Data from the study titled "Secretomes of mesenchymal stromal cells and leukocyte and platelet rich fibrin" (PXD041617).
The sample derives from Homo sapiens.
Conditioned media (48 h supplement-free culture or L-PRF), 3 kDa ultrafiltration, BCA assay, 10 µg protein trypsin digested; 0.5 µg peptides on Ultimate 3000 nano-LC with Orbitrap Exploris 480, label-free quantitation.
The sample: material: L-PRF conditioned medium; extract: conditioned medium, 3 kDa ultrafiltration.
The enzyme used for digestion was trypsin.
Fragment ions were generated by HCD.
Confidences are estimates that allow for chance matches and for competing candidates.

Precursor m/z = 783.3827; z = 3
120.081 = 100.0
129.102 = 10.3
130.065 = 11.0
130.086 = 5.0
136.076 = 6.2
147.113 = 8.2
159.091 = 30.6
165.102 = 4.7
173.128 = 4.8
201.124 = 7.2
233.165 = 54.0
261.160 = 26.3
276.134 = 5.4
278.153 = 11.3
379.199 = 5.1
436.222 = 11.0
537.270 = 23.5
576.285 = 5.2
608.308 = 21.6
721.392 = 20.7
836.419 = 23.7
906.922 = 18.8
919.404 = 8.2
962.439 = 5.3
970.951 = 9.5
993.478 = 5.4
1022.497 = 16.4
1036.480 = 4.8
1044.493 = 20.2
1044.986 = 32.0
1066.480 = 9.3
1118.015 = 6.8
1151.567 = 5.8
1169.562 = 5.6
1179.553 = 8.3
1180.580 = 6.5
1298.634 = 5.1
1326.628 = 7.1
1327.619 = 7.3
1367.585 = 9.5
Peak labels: 147.113 = y1 | 278.153 = y2 | 379.199 = y3 | 436.222 = y4 | 537.270 = y5 | 608.308 = y6 | 721.392 = y7 | 836.419 = y8 | 1022.497 = y9 | 1169.562 = y10 | 906.922 = y15 2+ | 970.951 = y16 2+ | 1044.493 = y17 2+ | 1118.015 = y18 2+ | 261.160 = b2 | 993.478 = b8 | 1179.553 = b9 | 1326.628 = b10 | 129.102 = y1-H2O | 130.086 = y1-NH3 | 962.439 = y16-NH3 2+ | 576.285 = b5-NH3 | 233.165 = a2 | 1151.567 = a9 | 1298.634 = a10 | 276.134 = internal FQ | 120.081 = immonium F | 159.091 = immonium W | 1044.986 = y17 2+ 13C
Best match: LFFQGDREWFWDLATGTMK
Conf.: probable, 90%
PTMs: none
Formula: C111H154N26O29S
Theoretical neutral mass: 2347.1096 Da
Share of listed intensity explained: 86%
Protein: Hemopexin (HPX, P02790)
Position in protein: 160-178
Organism: Homo sapiens
Neutral mass: 2347.126 Da
Order not shown by the fragments: G5-E8